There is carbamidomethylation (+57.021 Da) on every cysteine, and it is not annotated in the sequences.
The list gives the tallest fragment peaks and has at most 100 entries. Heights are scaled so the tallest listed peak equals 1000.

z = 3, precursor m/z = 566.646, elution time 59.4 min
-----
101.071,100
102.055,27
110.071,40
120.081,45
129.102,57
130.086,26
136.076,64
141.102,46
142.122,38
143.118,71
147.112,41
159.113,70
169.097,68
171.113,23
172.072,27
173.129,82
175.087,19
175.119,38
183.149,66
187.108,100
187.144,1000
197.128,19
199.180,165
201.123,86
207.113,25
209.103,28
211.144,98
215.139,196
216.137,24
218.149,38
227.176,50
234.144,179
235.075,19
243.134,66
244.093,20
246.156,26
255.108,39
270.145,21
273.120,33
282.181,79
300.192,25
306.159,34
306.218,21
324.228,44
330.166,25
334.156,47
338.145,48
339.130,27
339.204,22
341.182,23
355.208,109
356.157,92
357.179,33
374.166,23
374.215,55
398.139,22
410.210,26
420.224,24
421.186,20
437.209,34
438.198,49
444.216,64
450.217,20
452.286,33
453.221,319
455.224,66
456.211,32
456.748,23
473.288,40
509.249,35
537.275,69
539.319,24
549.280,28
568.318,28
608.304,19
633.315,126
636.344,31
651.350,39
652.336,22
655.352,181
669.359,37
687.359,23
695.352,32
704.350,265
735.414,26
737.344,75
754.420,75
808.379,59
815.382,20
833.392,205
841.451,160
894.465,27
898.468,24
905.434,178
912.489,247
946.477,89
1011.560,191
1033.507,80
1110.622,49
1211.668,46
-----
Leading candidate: TINGTTVVASVSNVHAK 99%
Modified residues: none
Formula: C72H124N22O25
Calculated monoisotopic mass: 1696.9108 Da
Backbone bonds with an ion: 12 of 16
Species: Marchantia polymorpha
Observed mass: 1696.916 Da
Order taken from the database: T1-I2, N3-T5, N13-V14
Ions assigned:
a2	187.144
y9	912.489
b2	215.139
y10	1011.560
y6	655.352
y8	841.451
y3	355.208
y2-NH3	201.123
y7	754.420
y1-H2O	129.102
y11	1110.622
y12	1211.668
y1	147.112
H immonium	110.071
NGT-H2O internal	255.108
y2	218.149
b7-H2O	669.359
NGT internal	273.120
y5	568.318
y1-NH3	130.086
NGTT internal	374.166
y9²⁺	456.748
b7	687.359
b2-H2O	197.128
Probable co-eluting peptide: VSLEACVQAR (2+, m/z 566.79): y1 175.119, b2 187.108, y2 246.156, b3 300.192, y3 374.215, y5 633.315, y6 704.350, y7 833.392, y8 946.477, y9 1033.507

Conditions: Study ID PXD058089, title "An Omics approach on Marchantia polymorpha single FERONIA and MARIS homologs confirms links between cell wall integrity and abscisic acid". The sample material stems from Marchantia polymorpha. The digest was prepared with trypsin. MS instrument: Q Exactive Plus | fragmentation: HCD.